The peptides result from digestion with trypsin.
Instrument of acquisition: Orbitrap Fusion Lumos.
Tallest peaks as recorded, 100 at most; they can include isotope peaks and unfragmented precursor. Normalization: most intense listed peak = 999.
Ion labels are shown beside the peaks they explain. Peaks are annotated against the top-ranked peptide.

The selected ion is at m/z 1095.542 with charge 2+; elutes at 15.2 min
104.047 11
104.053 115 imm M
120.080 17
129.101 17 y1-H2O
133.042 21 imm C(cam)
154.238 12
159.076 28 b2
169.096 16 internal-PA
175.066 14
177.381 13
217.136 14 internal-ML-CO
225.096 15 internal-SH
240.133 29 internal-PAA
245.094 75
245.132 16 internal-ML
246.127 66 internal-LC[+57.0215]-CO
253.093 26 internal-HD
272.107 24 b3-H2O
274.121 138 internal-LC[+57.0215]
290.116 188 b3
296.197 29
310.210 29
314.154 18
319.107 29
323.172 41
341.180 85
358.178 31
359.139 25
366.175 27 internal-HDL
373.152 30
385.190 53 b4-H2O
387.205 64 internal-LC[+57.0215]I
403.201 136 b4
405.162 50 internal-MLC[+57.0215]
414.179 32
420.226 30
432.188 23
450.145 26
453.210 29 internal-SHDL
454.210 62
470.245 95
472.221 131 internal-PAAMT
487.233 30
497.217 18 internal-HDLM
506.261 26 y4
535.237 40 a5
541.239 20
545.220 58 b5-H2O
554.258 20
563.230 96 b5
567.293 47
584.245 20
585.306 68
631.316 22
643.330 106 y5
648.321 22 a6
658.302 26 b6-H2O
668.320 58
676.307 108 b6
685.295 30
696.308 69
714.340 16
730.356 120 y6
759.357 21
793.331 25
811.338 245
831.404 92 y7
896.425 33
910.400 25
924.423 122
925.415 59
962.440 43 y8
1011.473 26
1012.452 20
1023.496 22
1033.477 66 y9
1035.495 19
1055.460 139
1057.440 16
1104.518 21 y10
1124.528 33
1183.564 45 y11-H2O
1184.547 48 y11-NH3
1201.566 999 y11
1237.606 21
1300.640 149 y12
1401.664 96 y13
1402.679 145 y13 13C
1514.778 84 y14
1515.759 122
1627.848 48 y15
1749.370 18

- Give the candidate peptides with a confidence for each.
  SAMLC[+57.0215]ILTVPAAMTSHDLMK
ID confidence: secure, 99%
Close rivals: none in contention

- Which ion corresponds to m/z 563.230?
  m/z 563.230, ion b5, the first 5 residues (SAMLC), charge 1+.

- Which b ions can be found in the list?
  b2, b3, b4, b5 and b6.

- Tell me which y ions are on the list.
  y4, y5, y6, y7, y8, y9, y10, y11, y12, y13, y14 and y15.